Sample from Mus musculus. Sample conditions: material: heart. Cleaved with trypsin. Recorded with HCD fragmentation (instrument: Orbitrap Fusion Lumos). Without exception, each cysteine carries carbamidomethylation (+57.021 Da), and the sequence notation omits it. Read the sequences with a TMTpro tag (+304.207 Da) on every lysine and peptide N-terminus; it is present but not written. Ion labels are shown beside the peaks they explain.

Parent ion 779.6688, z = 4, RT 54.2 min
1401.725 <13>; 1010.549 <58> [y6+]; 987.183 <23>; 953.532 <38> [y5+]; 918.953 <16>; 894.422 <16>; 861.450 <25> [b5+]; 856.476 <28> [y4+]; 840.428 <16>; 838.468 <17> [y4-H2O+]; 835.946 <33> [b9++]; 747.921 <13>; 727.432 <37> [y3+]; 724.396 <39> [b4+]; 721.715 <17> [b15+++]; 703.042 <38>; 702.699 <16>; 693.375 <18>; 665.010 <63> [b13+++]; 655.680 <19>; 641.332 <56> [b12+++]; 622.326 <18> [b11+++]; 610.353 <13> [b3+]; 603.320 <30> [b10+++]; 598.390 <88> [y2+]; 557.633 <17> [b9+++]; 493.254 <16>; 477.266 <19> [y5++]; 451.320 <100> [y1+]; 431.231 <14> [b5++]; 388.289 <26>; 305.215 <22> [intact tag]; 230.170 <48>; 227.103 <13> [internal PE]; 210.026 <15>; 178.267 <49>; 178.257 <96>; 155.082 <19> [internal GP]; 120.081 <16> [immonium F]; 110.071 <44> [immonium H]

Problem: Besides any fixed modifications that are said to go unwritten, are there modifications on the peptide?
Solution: No modifications to list.

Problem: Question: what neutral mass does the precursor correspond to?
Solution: 3114.646 Da, the result of (m/z minus 1.00728) times 4.

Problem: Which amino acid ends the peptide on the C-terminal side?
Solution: K = lysine.

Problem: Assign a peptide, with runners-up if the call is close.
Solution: {"ASFNHFDKDHGGALGPEEFK": 0.99}

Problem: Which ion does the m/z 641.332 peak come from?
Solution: The peak at m/z 641.332 is the ion b12+++, which here means the first 12 residues (ASFNHFDKDHGG), charge 3+.

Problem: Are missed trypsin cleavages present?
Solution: 1, namely after K8.